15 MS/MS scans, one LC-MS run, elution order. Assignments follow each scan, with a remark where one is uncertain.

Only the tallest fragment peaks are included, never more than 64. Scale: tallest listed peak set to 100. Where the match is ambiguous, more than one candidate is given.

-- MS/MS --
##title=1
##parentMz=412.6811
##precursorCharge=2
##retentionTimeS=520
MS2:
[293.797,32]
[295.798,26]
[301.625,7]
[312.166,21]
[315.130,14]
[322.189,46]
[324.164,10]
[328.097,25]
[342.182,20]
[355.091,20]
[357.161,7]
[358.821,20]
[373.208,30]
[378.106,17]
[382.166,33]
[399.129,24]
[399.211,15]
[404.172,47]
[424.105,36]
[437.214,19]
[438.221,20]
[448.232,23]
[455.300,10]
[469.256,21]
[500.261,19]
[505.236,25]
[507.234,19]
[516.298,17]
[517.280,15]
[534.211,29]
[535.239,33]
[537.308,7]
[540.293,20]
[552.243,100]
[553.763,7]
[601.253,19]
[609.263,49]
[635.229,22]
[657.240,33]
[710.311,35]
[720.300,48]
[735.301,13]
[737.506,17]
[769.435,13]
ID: NTGDDFR, 99%
Calculated mass: 823.3460 Da | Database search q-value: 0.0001 | Source protein: Octaprenyl diphosphate synthase (BruAb1_0424, Q57EW4) | Order not shown by the fragments: F6-R7
Assignments: y4 at 552.243, y5 at 609.263, parent-NH3^2 at 404.172, y2 at 322.189, y6 at 710.311, y3 at 437.214

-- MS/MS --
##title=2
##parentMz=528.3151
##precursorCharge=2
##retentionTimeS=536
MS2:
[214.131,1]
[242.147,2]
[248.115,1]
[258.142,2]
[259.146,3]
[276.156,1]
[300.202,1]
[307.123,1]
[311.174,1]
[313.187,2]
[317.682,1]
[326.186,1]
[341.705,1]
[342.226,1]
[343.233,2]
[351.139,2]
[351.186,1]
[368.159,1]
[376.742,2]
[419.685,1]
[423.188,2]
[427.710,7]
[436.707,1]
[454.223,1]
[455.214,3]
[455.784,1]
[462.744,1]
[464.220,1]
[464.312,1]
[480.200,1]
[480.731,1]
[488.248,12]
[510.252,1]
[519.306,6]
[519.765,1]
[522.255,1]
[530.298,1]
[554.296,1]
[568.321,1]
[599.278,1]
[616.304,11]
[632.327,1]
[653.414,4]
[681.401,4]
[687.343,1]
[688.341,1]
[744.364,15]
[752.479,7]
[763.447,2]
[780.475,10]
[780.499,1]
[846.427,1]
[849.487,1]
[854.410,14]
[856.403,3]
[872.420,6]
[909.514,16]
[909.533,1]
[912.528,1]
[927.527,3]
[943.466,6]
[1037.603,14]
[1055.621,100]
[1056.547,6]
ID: KGRPELVEK, 99%
Calculated mass: 1054.6135 Da | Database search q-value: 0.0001 | Source protein: Hypothetical amino-acid ABC transporter, periplasmic binding protein protein (BruAb1_0874, Q57DP4) | Order not shown by the fragments: G2-R3, P4-E5
Assignments: parent at 1055.621, b8 at 909.514, b7 at 780.475, a7 at 752.479, parent-H2O^2 at 519.306, b6 at 681.401, a6 at 653.414, y8 at 927.527, b7-NH3 at 763.447, b5 at 568.321, b3 at 342.226, y2 at 276.156

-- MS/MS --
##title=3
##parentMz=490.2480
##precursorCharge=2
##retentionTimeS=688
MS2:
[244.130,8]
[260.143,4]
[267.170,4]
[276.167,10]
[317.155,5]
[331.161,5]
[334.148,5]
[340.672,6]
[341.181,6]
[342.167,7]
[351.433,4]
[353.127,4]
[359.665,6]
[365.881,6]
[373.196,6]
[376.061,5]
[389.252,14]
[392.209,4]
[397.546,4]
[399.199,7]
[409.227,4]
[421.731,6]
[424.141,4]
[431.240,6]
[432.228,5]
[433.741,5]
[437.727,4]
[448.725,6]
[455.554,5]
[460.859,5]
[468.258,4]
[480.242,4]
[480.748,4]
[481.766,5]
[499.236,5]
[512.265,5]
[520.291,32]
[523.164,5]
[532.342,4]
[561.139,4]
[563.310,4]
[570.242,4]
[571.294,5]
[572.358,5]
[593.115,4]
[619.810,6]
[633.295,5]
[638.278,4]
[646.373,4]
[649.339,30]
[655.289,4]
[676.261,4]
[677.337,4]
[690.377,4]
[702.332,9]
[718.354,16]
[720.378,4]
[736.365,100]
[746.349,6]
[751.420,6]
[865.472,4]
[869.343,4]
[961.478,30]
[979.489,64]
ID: DKSEMLTR, 99%
Calculated mass: 978.4804 Da | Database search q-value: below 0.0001 | Source protein: Homoserine dehydrogenase (hom, Q57CM2) | Order not shown by the fragments: D1-K2, T7-R8
Assignments: y6 at 736.365, parent at 979.489, y4 at 520.291, y5 at 649.339, y6-H2O at 718.354, y3 at 389.252, y2 at 276.167, b2 at 244.130, b3 at 331.161

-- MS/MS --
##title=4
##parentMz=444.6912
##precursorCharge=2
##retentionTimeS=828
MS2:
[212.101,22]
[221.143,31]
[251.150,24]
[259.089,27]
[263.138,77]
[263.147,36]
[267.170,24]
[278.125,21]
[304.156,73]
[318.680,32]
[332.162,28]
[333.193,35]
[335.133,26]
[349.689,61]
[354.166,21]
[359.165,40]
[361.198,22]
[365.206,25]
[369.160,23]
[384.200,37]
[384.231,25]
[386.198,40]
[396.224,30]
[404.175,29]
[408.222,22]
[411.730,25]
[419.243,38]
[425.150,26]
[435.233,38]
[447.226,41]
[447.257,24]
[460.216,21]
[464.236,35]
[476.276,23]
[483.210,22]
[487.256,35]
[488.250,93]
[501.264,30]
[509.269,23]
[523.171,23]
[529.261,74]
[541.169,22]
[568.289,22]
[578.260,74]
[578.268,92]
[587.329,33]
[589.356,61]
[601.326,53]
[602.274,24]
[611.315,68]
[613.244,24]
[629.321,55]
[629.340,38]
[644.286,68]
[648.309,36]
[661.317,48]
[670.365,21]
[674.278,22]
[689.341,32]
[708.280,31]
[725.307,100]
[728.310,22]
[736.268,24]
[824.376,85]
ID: YM(ox)NMTGR, 90%
Calculated mass: 887.3630 Da | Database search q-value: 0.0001 | Source protein: Aconitate hydratase (acnA, Q57FS8) | Order not shown by the fragments: T5-R7
Assignments: y6 at 725.307, y5 at 578.268, y4 at 464.236, y3 at 333.193, y6-NH3 at 708.280, b3 at 425.150

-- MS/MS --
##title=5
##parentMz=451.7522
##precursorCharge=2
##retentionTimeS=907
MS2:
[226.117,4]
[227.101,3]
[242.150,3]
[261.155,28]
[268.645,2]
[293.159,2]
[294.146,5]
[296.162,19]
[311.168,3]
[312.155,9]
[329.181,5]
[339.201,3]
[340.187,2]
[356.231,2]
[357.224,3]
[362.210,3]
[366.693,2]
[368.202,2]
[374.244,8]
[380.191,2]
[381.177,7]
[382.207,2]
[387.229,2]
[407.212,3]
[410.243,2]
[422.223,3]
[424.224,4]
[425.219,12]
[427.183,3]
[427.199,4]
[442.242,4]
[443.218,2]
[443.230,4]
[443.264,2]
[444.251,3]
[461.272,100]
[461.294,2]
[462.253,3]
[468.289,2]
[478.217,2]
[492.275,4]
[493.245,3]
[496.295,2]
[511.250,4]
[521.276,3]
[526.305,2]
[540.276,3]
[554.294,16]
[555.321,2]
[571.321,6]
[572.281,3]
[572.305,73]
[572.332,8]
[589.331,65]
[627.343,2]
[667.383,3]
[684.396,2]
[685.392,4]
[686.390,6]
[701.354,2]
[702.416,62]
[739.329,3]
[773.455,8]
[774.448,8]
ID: EALQSLNK, 99%
Calculated mass: 901.4869 Da | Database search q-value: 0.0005 | Source protein: Glutamine synthetase (glnA, Q57DC5) | Order not shown by the fragments: N7-K8
Assignments: y4 at 461.272, y5-NH3 at 572.305, y5 at 589.331, y6 at 702.416, y2 at 261.155, b3-H2O at 296.162, y3 at 374.244, y7 at 773.455, y5-H2O at 571.321, LQS internal at 329.181, b4-H2O at 424.224, y6-NH3 at 685.392, b5-H2O at 511.250, y4-NH3 at 444.251, LQ internal at 242.150, y4-H2O at 443.264, y7^2 at 387.229, y6-H2O at 684.396, y3-H2O at 356.231

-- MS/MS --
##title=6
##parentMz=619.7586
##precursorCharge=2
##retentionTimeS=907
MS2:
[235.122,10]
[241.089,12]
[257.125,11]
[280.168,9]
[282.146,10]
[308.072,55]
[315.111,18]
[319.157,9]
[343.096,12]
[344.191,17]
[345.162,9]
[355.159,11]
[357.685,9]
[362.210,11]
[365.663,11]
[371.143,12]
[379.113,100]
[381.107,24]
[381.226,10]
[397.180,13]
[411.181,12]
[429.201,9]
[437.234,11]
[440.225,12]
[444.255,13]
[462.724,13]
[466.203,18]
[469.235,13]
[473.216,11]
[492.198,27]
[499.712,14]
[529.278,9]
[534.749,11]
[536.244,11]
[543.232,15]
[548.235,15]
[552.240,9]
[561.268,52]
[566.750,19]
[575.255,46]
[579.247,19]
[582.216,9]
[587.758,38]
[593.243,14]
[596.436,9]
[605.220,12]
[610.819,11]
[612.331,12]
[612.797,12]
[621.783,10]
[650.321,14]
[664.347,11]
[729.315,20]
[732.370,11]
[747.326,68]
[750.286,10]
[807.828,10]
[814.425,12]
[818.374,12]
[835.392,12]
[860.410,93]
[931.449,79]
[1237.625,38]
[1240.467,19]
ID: M(ox)C(cam)ALEGAEDAR, 90%
Calculated mass: 1237.5067 Da | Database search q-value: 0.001 | Source protein: O-succinylhomoserine sulfhydrylase (metZ, Q57F53) | Order not shown by the fragments: M1-C2, E5-G6, A7-R11
Assignments: b3 at 379.113, y8 at 860.410, y9 at 931.449, y7 at 747.326, b2 at 308.072, y5 at 561.268, parent-CH4SO^2 at 587.758, b4 at 492.198, y7-H2O at 729.315, b3-CH4SO at 315.111, C(cam)AL internal at 345.162

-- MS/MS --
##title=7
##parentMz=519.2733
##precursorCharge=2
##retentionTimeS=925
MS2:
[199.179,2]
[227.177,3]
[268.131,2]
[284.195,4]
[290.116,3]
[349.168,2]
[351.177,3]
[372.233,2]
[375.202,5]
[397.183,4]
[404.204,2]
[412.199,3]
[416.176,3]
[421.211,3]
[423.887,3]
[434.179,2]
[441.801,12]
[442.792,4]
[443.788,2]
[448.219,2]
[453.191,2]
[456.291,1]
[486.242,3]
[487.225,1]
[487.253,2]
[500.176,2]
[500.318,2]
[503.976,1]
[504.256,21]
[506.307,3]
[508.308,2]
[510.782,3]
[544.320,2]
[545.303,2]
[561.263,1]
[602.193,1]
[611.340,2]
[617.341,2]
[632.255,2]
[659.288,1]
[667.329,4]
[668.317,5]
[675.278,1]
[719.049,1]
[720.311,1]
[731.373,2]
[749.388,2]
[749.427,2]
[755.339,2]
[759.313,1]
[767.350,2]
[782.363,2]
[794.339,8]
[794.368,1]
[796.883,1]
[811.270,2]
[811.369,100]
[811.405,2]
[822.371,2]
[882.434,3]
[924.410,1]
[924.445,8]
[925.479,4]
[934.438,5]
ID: IIGSYGTNGR, 90%
Calculated mass: 1036.5302 Da | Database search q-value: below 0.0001 | Source protein: Heme transporter BhuA (bhuA, Q576D7) | Order not shown by the fragments: S4-Y5, G6-R10
Assignments: y8 at 811.369, y5 at 504.256, y9 at 924.445, y8-NH3 at 794.339, b3 at 284.195, y8-H2O^2 at 397.183, y5-H2O at 486.242, b2 at 227.177, IGSY internal at 421.211, a2 at 199.179, y5-NH3 at 487.225

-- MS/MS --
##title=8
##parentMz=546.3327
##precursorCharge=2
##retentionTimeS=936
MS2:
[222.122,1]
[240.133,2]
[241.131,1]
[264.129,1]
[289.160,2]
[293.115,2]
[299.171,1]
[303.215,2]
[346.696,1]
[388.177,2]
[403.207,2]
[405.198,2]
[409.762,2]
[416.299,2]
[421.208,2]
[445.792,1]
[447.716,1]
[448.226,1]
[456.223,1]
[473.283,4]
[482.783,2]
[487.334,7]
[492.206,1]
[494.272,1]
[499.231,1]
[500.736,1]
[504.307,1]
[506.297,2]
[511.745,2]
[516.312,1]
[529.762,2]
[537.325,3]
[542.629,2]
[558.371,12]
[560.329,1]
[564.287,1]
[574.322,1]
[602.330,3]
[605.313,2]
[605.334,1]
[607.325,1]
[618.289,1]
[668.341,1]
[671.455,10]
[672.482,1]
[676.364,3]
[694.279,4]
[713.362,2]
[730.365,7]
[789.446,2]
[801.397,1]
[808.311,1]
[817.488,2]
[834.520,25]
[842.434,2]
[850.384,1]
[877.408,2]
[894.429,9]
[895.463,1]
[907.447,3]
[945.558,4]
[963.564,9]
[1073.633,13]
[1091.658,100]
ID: KEYLAAIKR, 99%
Calculated mass: 1090.6499 Da | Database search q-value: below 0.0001 | Source protein: Outer membrane protein assembly factor BamD (comL, Q57C87) | Order not shown by the fragments: K8-R9
Assignments: parent at 1091.658, y7 at 834.520, y5 at 558.371, y6 at 671.455, y8 at 963.564, y4 at 487.334, y8-H2O at 945.558, y8-H2O^2 at 473.283, parent-H2O^2 at 537.325, b6 at 676.364, y3 at 416.299, b7 at 789.446, b2-H2O at 240.133, b3 at 421.208, y2 at 303.215, y7-NH3 at 817.488, b5 at 605.334

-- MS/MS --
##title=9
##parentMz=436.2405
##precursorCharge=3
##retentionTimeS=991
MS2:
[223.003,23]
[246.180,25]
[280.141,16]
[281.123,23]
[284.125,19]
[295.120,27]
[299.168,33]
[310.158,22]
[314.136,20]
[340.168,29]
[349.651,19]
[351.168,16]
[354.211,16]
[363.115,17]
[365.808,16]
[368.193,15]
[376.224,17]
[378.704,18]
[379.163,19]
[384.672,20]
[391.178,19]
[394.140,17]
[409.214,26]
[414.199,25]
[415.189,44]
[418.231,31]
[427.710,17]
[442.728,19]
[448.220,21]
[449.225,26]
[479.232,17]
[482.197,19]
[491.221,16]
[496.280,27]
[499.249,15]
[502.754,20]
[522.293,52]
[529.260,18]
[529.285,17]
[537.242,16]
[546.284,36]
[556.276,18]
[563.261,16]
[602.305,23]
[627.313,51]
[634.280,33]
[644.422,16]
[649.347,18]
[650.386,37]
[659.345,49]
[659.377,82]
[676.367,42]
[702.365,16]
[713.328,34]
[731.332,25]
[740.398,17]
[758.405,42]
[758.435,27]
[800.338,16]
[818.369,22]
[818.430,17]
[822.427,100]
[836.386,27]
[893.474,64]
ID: TKSPADGKFDLK, 90%
Calculated mass: 1305.6929 Da | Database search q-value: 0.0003 | Source protein: PepSY domain-containing protein (BruAb1_1612, Q57BQ0) | Order not shown by the fragments: T1-P4, F9-K12
Assignments: y7 at 822.427, y8 at 893.474, y4 at 522.293, y5 at 650.386, b3-H2O at 299.168, y6^2 at 354.211

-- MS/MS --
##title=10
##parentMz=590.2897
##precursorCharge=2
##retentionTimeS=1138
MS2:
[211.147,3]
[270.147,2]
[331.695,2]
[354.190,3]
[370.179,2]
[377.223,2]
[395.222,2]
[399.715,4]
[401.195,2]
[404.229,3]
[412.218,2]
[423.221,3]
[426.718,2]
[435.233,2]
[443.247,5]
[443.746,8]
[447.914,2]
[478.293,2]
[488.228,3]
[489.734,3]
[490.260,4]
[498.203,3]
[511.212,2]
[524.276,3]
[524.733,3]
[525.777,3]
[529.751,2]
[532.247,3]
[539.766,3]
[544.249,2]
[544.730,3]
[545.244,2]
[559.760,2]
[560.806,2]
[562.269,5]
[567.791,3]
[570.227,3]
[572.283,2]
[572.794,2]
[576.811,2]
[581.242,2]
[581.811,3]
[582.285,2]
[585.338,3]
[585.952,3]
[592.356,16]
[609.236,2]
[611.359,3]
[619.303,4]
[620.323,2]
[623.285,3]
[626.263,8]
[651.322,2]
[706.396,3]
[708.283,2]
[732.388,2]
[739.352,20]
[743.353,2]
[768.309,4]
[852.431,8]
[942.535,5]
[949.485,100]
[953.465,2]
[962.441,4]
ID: ETPILQM(ox)M(ox)GK, 99%
Calculated mass: 1178.5675 Da | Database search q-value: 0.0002 | Source protein: sn-glycerol-3-phosphate-binding periplasmic protein UgpB (ugpB, Q578E6) | Order not shown by the fragments: M7-K10
Assignments: y8 at 949.485, y6 at 739.352, y5 at 626.263, y7 at 852.431, y5-CH4SO at 562.269, y9^2 at 525.777, b4-H2O at 423.221, y4 at 498.203, y5-NH3 at 609.236, y7^2 at 426.718, y6^2 at 370.179

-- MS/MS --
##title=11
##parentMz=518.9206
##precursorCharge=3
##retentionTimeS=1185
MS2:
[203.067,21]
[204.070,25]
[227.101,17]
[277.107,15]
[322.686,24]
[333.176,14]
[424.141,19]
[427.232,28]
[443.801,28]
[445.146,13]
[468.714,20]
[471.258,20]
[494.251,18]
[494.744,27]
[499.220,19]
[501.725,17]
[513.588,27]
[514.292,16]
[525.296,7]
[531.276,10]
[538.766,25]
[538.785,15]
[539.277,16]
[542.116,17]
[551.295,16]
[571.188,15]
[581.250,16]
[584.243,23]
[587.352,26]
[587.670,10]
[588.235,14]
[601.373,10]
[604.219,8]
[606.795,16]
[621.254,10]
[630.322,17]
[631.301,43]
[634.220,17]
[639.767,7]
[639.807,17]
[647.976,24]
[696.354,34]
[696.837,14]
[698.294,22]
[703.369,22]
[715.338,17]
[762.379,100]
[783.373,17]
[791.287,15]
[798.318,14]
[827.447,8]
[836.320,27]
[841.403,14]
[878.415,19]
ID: YLSDAKDPNAFEGK, 90%
Calculated mass: 1553.7362 Da | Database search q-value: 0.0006 | Source protein: Dehydratase, IlvD/Edd family (BruAb2_0293, Q579F7) | Order not shown by the fragments: S3-D4, A5-D7, P8-F11, E12-K14
Assignments: y7 at 762.379, y12-NH3^2 at 631.301, y13^2 at 696.354, y9-NH3^2 at 494.744, y10^2 at 538.766, y9-H2O^2 at 494.251, y12^2 at 639.807, y3 at 333.176

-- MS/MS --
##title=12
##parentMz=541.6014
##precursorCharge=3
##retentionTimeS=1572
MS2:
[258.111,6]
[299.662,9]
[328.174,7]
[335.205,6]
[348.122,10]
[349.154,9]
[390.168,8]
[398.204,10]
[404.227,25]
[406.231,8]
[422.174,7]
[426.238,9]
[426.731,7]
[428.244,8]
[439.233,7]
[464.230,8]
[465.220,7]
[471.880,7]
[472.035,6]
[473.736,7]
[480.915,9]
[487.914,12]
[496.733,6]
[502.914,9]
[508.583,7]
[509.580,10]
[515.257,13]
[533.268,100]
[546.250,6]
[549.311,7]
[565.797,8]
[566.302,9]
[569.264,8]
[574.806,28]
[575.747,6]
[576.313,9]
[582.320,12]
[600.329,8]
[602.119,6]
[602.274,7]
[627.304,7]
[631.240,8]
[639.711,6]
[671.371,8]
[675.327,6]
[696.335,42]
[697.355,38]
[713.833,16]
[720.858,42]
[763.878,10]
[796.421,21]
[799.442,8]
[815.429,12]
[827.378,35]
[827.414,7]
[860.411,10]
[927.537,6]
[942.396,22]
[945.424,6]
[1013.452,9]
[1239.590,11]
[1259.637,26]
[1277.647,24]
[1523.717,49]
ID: VPGKDIADMYEQTR, 99%
Calculated mass: 1621.7770 Da | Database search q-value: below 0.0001 | Source protein: Glutamyl-tRNA(Gln) amidotransferase subunit A (gatA, Q577Z3) | Order not shown by the fragments: G3-I6, Q12-R14
Assignments: y4 at 533.268, y13 at 1523.717, y5 at 696.335, y6 at 827.378, y3 at 404.227, y7 at 942.396, b8 at 796.421, y12^2 at 713.833, y4-H2O at 515.257, PGKD internal at 398.204, y8 at 1013.452, b9^2 at 464.230

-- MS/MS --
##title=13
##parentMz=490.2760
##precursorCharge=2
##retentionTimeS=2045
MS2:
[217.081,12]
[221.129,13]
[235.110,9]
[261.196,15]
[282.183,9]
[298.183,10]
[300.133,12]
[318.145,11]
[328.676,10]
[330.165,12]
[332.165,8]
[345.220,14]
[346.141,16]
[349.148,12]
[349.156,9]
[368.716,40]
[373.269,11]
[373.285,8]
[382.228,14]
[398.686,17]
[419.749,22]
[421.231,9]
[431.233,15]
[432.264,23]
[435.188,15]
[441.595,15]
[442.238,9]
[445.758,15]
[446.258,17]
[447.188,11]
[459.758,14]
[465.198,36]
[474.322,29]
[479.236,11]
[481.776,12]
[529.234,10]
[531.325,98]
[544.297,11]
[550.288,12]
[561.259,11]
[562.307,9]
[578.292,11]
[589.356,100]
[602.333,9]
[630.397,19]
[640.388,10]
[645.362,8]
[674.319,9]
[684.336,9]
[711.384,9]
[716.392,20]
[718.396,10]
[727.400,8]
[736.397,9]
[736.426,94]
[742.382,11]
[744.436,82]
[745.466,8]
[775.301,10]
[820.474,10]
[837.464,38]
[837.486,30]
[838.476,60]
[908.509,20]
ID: AATFDTILK, 99%
Calculated mass: 978.5386 Da | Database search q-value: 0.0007 | Source protein: PyrC-1, dihydroorotase, multifunctional complex type protein (pyrC-1, Q57E74) | Order not shown by the fragments: A2-T3, D5-T6, I7-K9
Assignments: y5 at 589.356, y6 at 736.426, y6^2 at 368.716, TFDT internal at 465.198, y8 at 908.509, y8-H2O^2 isotope at 446.258, ATFD internal at 435.188, y8-H2O^2 at 445.758, DTI internal at 330.165, y3 at 373.285

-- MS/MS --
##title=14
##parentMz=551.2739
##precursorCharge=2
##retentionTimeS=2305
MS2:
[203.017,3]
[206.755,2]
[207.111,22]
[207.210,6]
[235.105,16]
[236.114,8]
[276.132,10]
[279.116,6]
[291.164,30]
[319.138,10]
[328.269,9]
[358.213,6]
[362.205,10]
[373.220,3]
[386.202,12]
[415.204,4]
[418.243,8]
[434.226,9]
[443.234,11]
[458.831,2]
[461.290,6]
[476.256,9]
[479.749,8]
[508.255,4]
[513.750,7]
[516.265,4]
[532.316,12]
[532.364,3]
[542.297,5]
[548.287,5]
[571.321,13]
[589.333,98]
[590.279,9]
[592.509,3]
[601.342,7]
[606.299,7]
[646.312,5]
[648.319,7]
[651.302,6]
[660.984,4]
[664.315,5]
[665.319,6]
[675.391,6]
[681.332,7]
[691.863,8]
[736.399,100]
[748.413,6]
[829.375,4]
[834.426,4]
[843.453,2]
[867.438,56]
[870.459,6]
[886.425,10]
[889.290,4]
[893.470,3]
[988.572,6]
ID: SFMFGGLASGK, 99%
Calculated mass: 1100.5325 Da | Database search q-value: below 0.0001 | Source protein: 3-phosphoshikimate 1-carboxyvinyltransferase (aroA, P0C100) | Order not shown by the fragments: S1-F2, G6-L7, S9-K11
Assignments: y8 at 736.399, y7 at 589.333, y9 at 867.438, y3 at 291.164, a2 at 207.111, b2 at 235.105, y7-H2O at 571.321, y6 at 532.316, y4 at 362.205, y9^2 at 434.226, FM internal at 279.116

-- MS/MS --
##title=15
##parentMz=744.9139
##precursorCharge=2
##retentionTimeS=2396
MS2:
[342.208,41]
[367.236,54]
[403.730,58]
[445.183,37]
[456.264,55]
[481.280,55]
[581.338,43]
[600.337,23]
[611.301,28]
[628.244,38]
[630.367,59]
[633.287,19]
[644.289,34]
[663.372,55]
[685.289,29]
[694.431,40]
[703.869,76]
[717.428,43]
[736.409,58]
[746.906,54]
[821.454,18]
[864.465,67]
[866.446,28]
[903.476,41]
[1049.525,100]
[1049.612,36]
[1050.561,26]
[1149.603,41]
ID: LVQVGGASFAEALAR, 60% or other, 40%
Assignments: y11 at 1049.525, y8 at 864.465, y6 at 630.367, parent-NH3^2 at 736.409, y3-NH3 at 342.208

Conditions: Sample source (organism): Brucella abortus. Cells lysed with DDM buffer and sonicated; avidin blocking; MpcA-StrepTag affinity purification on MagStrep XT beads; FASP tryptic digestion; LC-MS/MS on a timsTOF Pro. Sample details: material: cell lysate; extract: Strep-tag affinity pull-down of MpcA (MagStrep XT beads). The proteins had been digested by trypsin. Analysis was carried out on timsTOF Pro.